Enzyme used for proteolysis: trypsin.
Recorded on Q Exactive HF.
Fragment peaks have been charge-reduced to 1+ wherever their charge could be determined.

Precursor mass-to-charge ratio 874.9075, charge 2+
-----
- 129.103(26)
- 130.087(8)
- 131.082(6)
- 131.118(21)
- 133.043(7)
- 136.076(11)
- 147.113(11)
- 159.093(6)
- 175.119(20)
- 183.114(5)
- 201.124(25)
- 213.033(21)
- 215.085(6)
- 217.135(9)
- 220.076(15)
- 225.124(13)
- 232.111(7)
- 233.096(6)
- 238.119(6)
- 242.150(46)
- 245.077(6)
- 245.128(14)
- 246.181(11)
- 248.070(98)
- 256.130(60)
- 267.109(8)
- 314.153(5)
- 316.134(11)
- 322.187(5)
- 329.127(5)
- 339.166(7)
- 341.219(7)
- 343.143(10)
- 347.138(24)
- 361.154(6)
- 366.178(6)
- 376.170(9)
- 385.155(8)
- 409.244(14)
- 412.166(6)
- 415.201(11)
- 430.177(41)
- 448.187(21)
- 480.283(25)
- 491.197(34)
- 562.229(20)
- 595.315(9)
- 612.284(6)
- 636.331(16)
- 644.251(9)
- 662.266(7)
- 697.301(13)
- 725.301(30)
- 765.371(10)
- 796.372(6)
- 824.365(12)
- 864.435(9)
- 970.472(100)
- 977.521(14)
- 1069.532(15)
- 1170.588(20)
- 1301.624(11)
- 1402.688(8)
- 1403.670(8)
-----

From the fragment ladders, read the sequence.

In neutral form, the 2+ precursor at m/z 874.9075 has a mass of 1747.800 Da.

y ladder as read from the C-terminus, with water plus a proton (19.018) as the base:
y1 147.113: +128.095 = K
y2 246.181: +99.068 = V
y3 409.244: +163.063 = Y
y4 480.283: +71.039 = A
y5 595.315: +115.032 = D
y(n) 970.472: +375.157 = residues left unassigned
y(n) 1069.532: +99.060 = V
y(n) 1170.588: +101.056 = T
y(n) 1301.624: +131.036 = M
y(n) 1402.688: +101.064 = T
Step from the last y ion to MH+: 346.12 = possibly C(+57.02) + W

We read the b series from the N-terminus, starting from a proton (1.007):
b2 248.070: +247.063 = possibly C(+57.02) + S
b3 347.138: +99.068 = V
b4 448.187: +101.049 = T

Together the steps give [gap 247.063]VTMTV[gap 375.157]DAYVK, with each open stretch written as its mass.

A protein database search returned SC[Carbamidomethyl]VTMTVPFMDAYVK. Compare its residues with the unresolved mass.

The gap of 247.063 is SC[Carbamidomethyl], calculated 247.063.
The gap of 375.157 is PFM, calculated 375.162.
Total: 1747.798 Da calculated, 1747.800 Da from the precursor.

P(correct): 99%
Interpreted peaks: y1 (147.113) | y2 (246.181) | y3 (409.244) | y4 (480.283) | y5 (595.315) | y8 (970.472) | y9 (1069.532) | y10 (1170.588) | y11 (1301.624) | y12 (1402.688) | b2 (248.070) | b3 (347.138) | b4 (448.187) | y1-H2O (129.103) | y1-NH3 (130.087) | b3-H2O (329.127) | b4-H2O (430.177) | b6-H2O (662.266) | a2 (220.076) | internal VT-H2O (183.114) | internal VT (201.124) | internal TM-H2O (215.085) | internal PF-CO (217.135) | internal TM (233.096) | internal PF (245.128) | internal C[Carbamidomethyl]VT-H2O (343.143) | internal C[Carbamidomethyl]VT (361.154) | internal PFM (376.170) | internal PFMD (491.197) | internal PFMDA (562.229) | internal PFMDAY (725.301) | imm(C(cam)) (133.043) | imm(Y) (136.076)